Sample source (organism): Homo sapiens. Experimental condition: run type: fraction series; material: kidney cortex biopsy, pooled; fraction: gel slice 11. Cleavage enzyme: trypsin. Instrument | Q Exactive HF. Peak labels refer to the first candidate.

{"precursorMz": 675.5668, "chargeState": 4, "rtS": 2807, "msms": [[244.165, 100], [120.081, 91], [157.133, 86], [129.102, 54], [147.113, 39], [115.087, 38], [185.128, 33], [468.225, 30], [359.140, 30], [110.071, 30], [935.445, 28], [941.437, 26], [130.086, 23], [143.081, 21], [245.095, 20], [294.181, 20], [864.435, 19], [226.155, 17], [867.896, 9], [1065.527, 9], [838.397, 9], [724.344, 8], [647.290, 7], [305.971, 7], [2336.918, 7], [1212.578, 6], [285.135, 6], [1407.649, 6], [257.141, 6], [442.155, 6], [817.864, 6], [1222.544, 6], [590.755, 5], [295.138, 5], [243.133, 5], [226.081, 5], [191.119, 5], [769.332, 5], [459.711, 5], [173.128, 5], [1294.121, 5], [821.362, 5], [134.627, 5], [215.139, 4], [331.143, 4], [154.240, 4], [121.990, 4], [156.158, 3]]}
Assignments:
  147.113 y1
  294.181 y2
  724.344 y6
  838.397 y7
  935.445 y8
  468.225 y8++
  185.128 b2
  590.755 b10++
  647.290 b11++
  129.102 y1-H2O
  130.086 y1-NH3
  821.362 y7-NH3
  459.711 y8-NH3++
  157.133 a2
  215.139 int LE-CO
  243.133 int LE
  245.095 int PM(ox)
  359.140 int PM(ox)N
  442.155 int NDPD
  110.071 immonium H
  120.081 immonium F
Hits:
* ALENDPDC(cam)KHLIPM(ox)NPNDDSLFK (90%)
Precursor mass error: +0.5 ppm; Intensity explained: 61%; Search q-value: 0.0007; Source protein: Plastin-1 (PLS1, Q14651); Location: 135-157; Order not shown by the fragments: A1-L2, E3-H10, I12-N15, D18-L21